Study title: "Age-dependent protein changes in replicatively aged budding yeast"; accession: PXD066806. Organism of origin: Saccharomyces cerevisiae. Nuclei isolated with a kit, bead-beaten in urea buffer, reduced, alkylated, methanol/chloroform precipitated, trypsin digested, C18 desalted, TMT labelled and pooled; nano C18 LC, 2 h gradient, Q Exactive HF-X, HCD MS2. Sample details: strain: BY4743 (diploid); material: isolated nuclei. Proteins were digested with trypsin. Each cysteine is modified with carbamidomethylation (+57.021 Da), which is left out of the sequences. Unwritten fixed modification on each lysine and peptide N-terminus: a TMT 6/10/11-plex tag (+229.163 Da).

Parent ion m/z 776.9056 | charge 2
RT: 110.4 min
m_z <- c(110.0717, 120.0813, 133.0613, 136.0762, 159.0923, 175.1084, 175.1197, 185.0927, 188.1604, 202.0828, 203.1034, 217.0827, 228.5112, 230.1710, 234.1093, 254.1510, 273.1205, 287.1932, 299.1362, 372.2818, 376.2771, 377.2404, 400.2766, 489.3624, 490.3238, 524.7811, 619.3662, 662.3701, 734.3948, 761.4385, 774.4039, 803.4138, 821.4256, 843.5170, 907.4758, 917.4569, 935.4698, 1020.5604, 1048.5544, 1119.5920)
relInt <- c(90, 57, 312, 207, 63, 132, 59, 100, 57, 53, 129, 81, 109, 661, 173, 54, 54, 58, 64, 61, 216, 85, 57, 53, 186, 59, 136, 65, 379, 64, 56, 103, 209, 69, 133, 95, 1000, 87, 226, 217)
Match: FLEDSNLAVTTN
Reliability: secure, 99%
Calculated mass: 1551.7983 Da | Share of listed intensity explained: 75% | Protein: Glucan 1,3-beta-glucosidase I/II (EXG1, P23776) | Species: Saccharomyces cerevisiae | Specificity: one end was not made by the enzyme | Order taken from the database: V9-T10
Fragment matches: 133.0613 y1, 234.1093 y2, 377.2404 b1, 490.3238 b2, 619.3662 b3, 734.3948 b4, 821.4256 b5, 935.4698 b6, 1048.5544 b7, 1119.5920 b8, 217.0827 y2-NH3, 803.4138 b5-H2O, 917.4569 b6-H2O, 907.4758 a6, 1020.5604 a7, 175.1084 internal-TT-CO, 185.0927 internal-TT-H2O, 202.0828 internal-SN, 203.1034 internal-TT, 120.0813 imm F, 230.1710 intact tag